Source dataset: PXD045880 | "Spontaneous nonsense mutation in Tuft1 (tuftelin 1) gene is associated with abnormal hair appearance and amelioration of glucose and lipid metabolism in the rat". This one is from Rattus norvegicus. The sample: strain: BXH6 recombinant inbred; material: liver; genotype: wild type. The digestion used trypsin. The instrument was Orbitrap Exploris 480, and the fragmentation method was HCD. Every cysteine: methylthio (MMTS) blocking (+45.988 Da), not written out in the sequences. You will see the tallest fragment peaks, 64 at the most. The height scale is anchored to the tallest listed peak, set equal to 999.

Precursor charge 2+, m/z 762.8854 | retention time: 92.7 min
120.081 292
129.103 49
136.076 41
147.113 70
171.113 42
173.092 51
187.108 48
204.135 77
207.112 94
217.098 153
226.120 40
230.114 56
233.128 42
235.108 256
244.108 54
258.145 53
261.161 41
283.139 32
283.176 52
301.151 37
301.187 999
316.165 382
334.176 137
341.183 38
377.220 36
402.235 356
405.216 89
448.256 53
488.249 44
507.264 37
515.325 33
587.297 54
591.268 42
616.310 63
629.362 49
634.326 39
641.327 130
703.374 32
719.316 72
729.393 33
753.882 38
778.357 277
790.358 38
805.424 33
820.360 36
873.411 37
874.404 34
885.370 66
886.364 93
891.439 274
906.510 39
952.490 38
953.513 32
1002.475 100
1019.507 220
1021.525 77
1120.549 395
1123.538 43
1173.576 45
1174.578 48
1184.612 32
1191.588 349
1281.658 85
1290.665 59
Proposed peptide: FSVATQICNITPGK (confidence 0.99)
PTMs: only the fixed ones; Calculated mass: 1523.7476 Da; Intensity explained: 81%; Bonds covered: 12 of 13; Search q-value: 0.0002; Neutral mass: 1523.756 Da; Residues the ladder does not order: F1-S2
Fragment matches:
120.081 292 immonium F
129.103 49 y1-H2O
136.076 41 ?
147.113 70 y1
171.113 42 internal VA
173.092 51 internal AT
187.108 48 y2-NH3
204.135 77 y2
207.112 94 a2
217.098 153 b2-H2O
226.120 40 ?
230.114 56 internal TQ
233.128 42 ?
235.108 256 b2
244.108 54 ?
258.145 53 internal SVA
261.161 41 ?
283.139 32 internal ATQ-H2O
283.176 52 y3-H2O
301.151 37 internal ATQ
301.187 999 y3
316.165 382 b3-H2O
334.176 137 b3
341.183 38 ?
377.220 36 a4
402.235 356 y4
405.216 89 b4
448.256 53 ?
488.249 44 b5-H2O
507.264 37 ?
515.325 33 y5
587.297 54 y11-H2O++
591.268 42 ?
616.310 63 b6-H2O
629.362 49 y6
634.326 39 b6
641.327 130 ?
703.374 32 ?
719.316 72 ?
729.393 33 b7-H2O
753.882 38 precursor-H2O++
778.357 277 y7
790.358 38 ?
805.424 33 ?
820.360 36 ?
873.411 37 ?
874.404 34 ?
885.370 66 ?
886.364 93 ?
891.439 274 y8
906.510 39 ?
952.490 38 ?
953.513 32 ?
1002.475 100 y9-NH3
1019.507 220 y9
1021.525 77 ?
1120.549 395 y10
1123.538 43 b10
1173.576 45 y11-H2O
1174.578 48 y11-H2O isotope
1184.612 32 ?
1191.588 349 y11
1281.658 85 ?
1290.665 59 y12